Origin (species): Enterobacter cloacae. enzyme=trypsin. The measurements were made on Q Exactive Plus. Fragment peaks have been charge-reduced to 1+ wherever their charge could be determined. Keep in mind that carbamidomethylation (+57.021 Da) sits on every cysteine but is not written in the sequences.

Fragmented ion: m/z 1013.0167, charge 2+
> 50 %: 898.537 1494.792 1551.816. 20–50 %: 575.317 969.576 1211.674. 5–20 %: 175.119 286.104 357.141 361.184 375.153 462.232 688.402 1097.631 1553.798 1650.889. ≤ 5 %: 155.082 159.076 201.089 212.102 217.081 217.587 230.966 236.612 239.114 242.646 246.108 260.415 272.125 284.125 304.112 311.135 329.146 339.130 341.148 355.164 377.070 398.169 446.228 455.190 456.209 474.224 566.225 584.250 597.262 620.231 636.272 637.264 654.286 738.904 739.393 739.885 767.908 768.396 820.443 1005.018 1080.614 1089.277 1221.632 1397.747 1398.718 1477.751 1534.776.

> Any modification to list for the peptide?
Negative.

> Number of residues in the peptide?
It contains 20 residues.

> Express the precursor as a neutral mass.
The expression (m/z − 1.00728) × 2 evaluates to 2024.019 Da.

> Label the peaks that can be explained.
155.082 GP internal, 159.076 SA internal, 175.119 y1, 212.102 GPG internal, 217.081 b2, 246.108 SSA internal, 284.125 PGE internal, 286.104 b3-H2O, 304.112 b3, 341.148 GPGE internal, 357.141 b4-H2O, 361.184 y3, 375.153 b4, 398.169 PGEN internal, 446.228 a5, 456.209 b5-H2O, 462.232 y4, 474.224 b5, 575.317 y5, 597.262 PGENQA internal, 688.402 y6, 738.904 y14-H2O 2+, 739.393 y14-NH3 2+, 767.908 y15-NH3 2+, 898.537 y8, 969.576 y9, 1080.614 y10-NH3, 1097.631 y10, 1211.674 y11, 1397.747 y13, 1477.751 y14-NH3, 1494.792 y14, 1534.776 y15-NH3, 1551.816 y15, 1650.889 y16

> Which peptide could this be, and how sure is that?
ESSAVGPGENQAPLILTGER, near certain

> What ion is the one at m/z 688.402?
The peak at m/z 688.402 is assigned to y6, which represents the last 6 residues (ILTGER), charge 1+.

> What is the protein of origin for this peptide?
RecBCD enzyme subunit RecD (recD, A0A7H8UDK7), residues 86 to 105.

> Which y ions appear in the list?
y1, y3, y4, y5, y6, y8, y9, y10, y11, y13, y14, y15 and y16.

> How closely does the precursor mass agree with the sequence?
Calculated m/z 1013.0160 implies an error of +0.7 ppm.